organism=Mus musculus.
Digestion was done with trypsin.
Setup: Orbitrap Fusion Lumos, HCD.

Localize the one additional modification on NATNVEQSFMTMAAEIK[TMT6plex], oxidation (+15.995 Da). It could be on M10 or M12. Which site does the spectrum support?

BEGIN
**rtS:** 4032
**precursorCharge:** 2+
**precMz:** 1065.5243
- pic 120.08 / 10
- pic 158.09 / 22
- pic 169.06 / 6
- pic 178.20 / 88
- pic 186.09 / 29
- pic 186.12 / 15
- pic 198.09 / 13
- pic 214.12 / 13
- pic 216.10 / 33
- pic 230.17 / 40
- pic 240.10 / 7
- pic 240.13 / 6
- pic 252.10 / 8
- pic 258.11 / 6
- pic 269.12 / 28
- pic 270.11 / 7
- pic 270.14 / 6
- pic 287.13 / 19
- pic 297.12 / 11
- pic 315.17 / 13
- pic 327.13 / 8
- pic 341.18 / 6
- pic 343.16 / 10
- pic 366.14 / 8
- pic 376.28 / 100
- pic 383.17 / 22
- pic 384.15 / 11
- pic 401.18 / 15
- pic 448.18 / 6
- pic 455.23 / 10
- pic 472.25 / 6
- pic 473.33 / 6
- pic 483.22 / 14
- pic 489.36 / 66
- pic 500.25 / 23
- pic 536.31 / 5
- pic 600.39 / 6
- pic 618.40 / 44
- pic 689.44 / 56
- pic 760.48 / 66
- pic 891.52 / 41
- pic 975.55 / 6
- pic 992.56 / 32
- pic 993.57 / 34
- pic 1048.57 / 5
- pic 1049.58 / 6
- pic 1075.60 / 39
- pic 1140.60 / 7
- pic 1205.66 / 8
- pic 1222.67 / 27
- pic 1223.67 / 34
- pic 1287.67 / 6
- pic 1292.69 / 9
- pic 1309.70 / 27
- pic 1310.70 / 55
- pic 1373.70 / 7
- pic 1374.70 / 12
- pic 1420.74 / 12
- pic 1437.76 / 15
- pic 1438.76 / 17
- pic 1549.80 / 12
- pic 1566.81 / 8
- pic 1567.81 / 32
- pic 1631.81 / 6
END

Modification site M10, peptide NATNVEQSFM[Oxidation]TMAAEIK[TMT6plex]. Putting the modification on M10 matches y6 at 891.52 and y7 at 992.56; putting it on M12 does not.

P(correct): 99%
Fragment matches: 120.08 is Imm-F | 158.09 is a2 | 169.06 is b2-NH3 | 186.09 is b2 | 186.12 is internal NV-CO | 198.09 is internal TN-H2O | 214.12 is internal NV | 216.10 is internal TN | 230.17 is whole tag | 240.10 is internal EQ-H2O | 258.11 is internal EQ | 269.12 is b3-H2O | 270.11 is b3-NH3 | 287.13 is b3 | 315.17 is internal TNV | 343.16 is internal NVE | 376.28 is y1 | 383.17 is b4-H2O | 384.15 is b4-NH3 | 401.18 is b4 | 472.25 is a5 | 483.22 is b5-NH3 | 489.36 is y2 | 500.25 is b5 | 600.39 is y3-H2O | 618.40 is y3 | 689.44 is y4 | 760.48 is y5 | 891.52 is y6 | 992.56 is y7 | 993.57 is y7+i | 1075.60 is y8-CH4SO | 1222.67 is y9-CH4SO | 1223.67 is y9-CH4SO+i | 1309.70 is y10-CH4SO | 1373.70 is y10 | 1374.70 is y10+i | 1437.76 is y11-CH4SO | 1438.76 is y11-CH4SO+i | 1566.81 is y12-CH4SO